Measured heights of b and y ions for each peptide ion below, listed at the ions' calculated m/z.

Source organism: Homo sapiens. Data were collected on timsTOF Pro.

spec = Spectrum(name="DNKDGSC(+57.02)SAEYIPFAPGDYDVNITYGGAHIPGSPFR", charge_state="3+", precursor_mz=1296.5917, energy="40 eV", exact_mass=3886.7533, masses=[660.346,736.886,864.315,982.487,1095.569,1117.037,1152.556,1265.047,1274.616], heights=[999,416,119,178,262,357,131,500,559], annotation=["y6","y14²⁺","b8","y18²⁺","y11","y21²⁺","y22²⁺","b23²⁺","y24²⁺"])

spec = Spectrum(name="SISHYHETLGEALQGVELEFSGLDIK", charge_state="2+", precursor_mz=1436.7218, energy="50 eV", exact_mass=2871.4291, masses=[375.224,488.308,588.278,725.337,1254.575,1438.696], heights=[187,999,172,156,187,780], annotation=["y3","y4","b5","b6","b11","b13"])

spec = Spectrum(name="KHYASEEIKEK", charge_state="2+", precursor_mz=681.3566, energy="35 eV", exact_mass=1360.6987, masses=[266.161,276.155,404.250,429.224,500.262,517.334,646.377,716.336,775.420,845.379,862.452,933.489,1086.558,1096.552,1233.611], heights=[202,660,999,669,92,376,495,403,477,632,467,348,101,687,358], annotation=["b2","y2","y3","b3","b4","y4","y5","b6","y6","b7","y7","y8","b9","y9","y10"])

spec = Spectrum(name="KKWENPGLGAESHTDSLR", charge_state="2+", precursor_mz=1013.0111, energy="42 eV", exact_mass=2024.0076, masses=[375.235,443.277,572.319,686.362,815.401,953.520,1339.660], heights=[999,925,721,204,518,999,684], annotation=["y3","b3","b4","b5","y7","b8","y13"])

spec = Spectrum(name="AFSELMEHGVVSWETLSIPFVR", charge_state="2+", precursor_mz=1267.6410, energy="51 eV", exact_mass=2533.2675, masses=[518.309,631.393,679.312,808.355,945.413,1002.435,1061.599,1200.572], heights=[999,324,378,580,135,797,742,310], annotation=["y4","y5","b6","b7","b8","b9","y9","b11"])